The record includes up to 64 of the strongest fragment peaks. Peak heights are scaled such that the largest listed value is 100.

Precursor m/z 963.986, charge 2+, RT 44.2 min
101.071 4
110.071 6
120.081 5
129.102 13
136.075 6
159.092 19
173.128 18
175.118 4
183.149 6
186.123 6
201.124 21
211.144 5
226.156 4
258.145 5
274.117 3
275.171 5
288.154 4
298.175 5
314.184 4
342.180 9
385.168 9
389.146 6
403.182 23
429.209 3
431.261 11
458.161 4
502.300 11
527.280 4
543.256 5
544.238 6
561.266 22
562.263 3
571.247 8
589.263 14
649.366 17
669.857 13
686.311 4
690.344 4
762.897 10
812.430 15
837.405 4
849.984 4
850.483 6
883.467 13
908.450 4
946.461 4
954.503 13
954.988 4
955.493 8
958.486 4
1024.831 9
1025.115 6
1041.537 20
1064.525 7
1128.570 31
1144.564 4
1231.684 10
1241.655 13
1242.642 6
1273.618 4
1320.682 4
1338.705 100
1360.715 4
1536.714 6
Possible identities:
- SLSDWPLSSAAYFAGVQK, probability 99%
Elemental formula: C89H131N21O27
Theoretical neutral mass: 1925.9523 Da
Bond coverage: 14 of 17
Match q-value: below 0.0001
Protein's organism: Akkermansia muciniphila
Observed mass: 1925.957 Da
Stretches of unproven order: S1-L2, G15-V16, Q17-K18
Fragment assignments:
101.071 4 Imm-Q
110.071 6 n/a
120.081 5 Imm-F
129.102 13 y1-H2O+
136.075 6 Imm-Y
159.092 19 Imm-W
173.128 18 a2+
175.118 4 n/a
183.149 6 int. PL-CO
186.123 6 n/a
201.124 21 b2+
211.144 5 int. PL
226.156 4 n/a
258.145 5 y2-NH3+
274.117 3 n/a
275.171 5 y2+
288.154 4 b3+
298.175 5 int. PLS
314.184 4 n/a
342.180 9 n/a
385.168 9 b4-H2O+
389.146 6 int. SDW
403.182 23 b4+
429.209 3 n/a
431.261 11 y4+
458.161 4 n/a
502.300 11 y5+
527.280 4 int. PLSSAA
543.256 5 n/a
544.238 6 n/a
561.266 22 a5+
562.263 3 n/a
571.247 8 b5-H2O+
589.263 14 b5+
649.366 17 y6+
669.857 13 y13++
686.311 4 b6+
690.344 4 n/a
762.897 10 y14++
812.430 15 y7+
837.405 4 n/a
849.984 4 n/a
850.483 6 n/a
883.467 13 y8+
908.450 4 n/a
946.461 4 n/a
954.503 13 y9+
954.988 4 n/a
955.493 8 n/a
958.486 4 n/a
1024.831 9 n/a
1025.115 6 n/a
1041.537 20 y10+
1064.525 7 n/a
1128.570 31 y11+
1144.564 4 n/a
1231.684 10 n/a
1241.655 13 y12+
1242.642 6 n/a
1273.618 4 n/a
1320.682 4 n/a
1338.705 100 y13+
1360.715 4 n/a
1536.714 6 n/a

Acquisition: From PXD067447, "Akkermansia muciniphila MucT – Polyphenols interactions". Material from Akkermansia muciniphila ATCC BAA-835 was analysed. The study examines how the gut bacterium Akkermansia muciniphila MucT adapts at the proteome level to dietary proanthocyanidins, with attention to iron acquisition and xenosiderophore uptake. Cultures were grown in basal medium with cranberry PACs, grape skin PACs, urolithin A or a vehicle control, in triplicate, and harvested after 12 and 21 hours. The sample: strain: MucT (ATCC BAA-835); material: cells; medium: basal medium; treatment: vehicle control; time: 21 h. Proteolysis was carried out with trypsin. MS/MS on Orbitrap Exploris 480, fragmentation by HCD.